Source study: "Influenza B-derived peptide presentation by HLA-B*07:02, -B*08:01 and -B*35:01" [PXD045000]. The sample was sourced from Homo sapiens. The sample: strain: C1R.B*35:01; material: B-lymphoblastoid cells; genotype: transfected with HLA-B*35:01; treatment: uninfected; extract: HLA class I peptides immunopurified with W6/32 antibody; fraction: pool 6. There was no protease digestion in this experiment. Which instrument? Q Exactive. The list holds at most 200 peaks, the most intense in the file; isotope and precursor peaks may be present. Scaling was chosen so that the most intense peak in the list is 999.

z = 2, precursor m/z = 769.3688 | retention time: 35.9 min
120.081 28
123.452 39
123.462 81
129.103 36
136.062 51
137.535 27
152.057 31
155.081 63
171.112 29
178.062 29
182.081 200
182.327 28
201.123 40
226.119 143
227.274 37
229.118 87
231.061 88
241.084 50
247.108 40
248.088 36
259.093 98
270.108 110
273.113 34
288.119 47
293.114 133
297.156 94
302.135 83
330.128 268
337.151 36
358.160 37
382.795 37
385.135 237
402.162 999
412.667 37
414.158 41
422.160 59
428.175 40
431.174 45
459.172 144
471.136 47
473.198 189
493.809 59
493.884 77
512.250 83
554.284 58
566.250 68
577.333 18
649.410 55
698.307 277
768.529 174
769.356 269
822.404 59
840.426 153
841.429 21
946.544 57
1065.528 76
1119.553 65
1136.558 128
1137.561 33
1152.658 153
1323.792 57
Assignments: 248.088 -> y2, 402.162 -> y4, 473.198 -> y5, 698.307 -> y7, 171.112 -> b2, 840.426 -> b9, 1065.528 -> b11, 1136.558 -> b12, 231.061 -> y2-NH3, 385.135 -> y4-NH3, 822.404 -> b9-H2O, 1119.553 -> b12-NH3, 155.081 -> internal PG, 201.123 -> internal IS, 226.119 -> internal PQ, 270.108 -> internal PGD, 297.156 -> internal QAP, 841.429 -> b9 13C, 1137.561 -> b12 13C
ID: GISPQSAQAPQAPGDN, probability 90%
Molecular formula: C63H100N20O25; Monoisotopic mass: 1536.7168 Da; Error: +4.0 ppm; Intensity explained: 48%; Backbone bonds with an ion: 5 of 15; Protein's organism: Homo sapiens; Neutral mass: 1536.723 Da; Order not shown by the fragments: G1-I2, S3-A9, P10-Q11, P13-G14, D15-N16